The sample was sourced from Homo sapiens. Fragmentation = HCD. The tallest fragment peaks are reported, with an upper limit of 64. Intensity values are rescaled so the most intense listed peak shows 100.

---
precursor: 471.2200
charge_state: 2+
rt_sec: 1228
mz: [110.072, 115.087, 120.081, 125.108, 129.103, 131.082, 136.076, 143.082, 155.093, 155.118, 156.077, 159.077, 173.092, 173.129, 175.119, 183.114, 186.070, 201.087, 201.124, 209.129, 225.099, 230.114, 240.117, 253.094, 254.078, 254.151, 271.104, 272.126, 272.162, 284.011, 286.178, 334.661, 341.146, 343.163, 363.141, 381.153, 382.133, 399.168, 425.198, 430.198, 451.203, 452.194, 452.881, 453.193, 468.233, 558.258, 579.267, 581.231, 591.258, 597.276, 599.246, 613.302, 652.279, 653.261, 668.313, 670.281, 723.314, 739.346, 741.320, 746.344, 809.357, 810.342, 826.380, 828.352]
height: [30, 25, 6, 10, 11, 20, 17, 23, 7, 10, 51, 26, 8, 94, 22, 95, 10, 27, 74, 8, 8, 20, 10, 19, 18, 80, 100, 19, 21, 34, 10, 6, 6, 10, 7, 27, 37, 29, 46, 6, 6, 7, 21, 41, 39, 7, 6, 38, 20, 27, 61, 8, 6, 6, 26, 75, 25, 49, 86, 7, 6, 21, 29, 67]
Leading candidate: LSAAEAQN(+0.98)H (confident, 99%)
Mods: deamidation on N8
Formula: C38H60N12O16
Theoretical neutral mass: 940.4250 Da
Error: +0.4 ppm
Bond coverage: 7 of 8
Residues the ladder does not order: E5-A6
Marked peaks:
- 110.072: imm. H
- 115.087: internal AA-CO
- 131.082: internal SA-CO
- 143.082: internal AA
- 156.077: y1+
- 159.077: internal SA
- 173.092: internal AE-CO
- 173.129: a2+
- 183.114: b2-H2O+
- 201.087: internal AE
- 201.124: b2+
- 230.114: internal SAA
- 253.094: y2-H2O+
- 254.078: y2-NH3+
- 254.151: b3-H2O+
- 271.104: y2+
- 272.126: internal AAE
- 272.162: b3+
- 343.163: internal AAEA
- 381.153: y3-H2O+
- 382.133: y3-NH3+
- 399.168: y3+
- 452.194: y4-H2O+
- 581.231: y5-H2O+
- 599.246: y5+
- 653.261: y6-NH3+
- 670.281: y6+
- 723.314: y7-H2O+
- 741.320: y7+
- 810.342: y8-H2O+
- 828.352: y8+